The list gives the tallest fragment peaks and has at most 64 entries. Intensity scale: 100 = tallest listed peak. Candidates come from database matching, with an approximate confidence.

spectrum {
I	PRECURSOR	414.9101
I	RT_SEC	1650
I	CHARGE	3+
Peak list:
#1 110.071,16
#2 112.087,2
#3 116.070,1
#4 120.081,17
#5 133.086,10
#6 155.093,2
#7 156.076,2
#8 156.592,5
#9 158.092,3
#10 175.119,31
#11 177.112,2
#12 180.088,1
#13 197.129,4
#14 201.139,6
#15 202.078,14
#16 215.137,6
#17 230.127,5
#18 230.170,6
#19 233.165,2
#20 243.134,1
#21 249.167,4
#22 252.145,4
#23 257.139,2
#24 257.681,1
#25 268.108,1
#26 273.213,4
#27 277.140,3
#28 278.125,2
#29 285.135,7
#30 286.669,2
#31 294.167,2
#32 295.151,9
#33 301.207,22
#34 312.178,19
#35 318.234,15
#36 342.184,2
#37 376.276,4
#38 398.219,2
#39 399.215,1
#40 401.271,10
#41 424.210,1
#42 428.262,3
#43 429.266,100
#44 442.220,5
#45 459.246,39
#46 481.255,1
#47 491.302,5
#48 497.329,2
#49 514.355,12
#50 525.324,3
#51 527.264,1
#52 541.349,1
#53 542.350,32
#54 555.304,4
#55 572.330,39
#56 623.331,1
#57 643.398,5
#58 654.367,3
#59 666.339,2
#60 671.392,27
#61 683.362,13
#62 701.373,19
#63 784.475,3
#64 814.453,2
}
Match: [TMT6plex]-AQIELFHR
Confidence in the match: almost certain, 99%
Competing matches: nothing close
Explained intensity: 84% | Cleavages seen: 7 of 7 | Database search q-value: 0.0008 | Protein match: Bacteroides conjugative transposon TraK protein (SAMN05421785_11281, A0A1N7QJ05) | Precursor neutral mass: 1241.708 Da | Order taken from the database: none
Fragment ions: Imm-H 110.071, Imm-R-17 112.087, Imm-F 120.081, y2^2 156.592, y1-17 158.092, y1 175.119, int IE-28 215.137, y3^2 230.127, cleaved tag 230.170, int IE 243.134, int FH-28 257.139, a1 273.213, int FH 285.135, y4^2 286.669, y2-18 294.167, y2-17 295.151, b1 301.207, y2 312.178, y5-18^2 342.184, int LFH 398.219, y6-17^2 399.215, a2 401.271, b2 429.266, y3-17 442.220, y3 459.246, a3 514.355, b3-17 525.324, int ELFH 527.264, b3 542.350, y4-17 555.304, y4 572.330, a4 643.398, b4-17 654.367, b4 671.392, y5-18 683.362, y5 701.373, b5 784.475, y6 814.453

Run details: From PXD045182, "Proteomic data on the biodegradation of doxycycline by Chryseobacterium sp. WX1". The specimen is from Chryseobacterium sp. P567. A doxycycline-degrading bacterium, Chryseobacterium sp. WX1, was studied to understand the molecular basis of doxycycline degradation. Cells were grown in triplicate in degradation medium with or without doxycycline (50 mg/L) for 24 h, and proteomes were compared by TMT-labelled quantitative proteomics, with the pooled TMT sample fractionated into 14 runs. Recorded for this sample: strain: WX1; material: cells; time: 24 h; medium: doxycycline degradation medium. Proteolysis: trypsin. Fragmentation was carried out by HCD, with Orbitrap Exploris 480 as the instrument.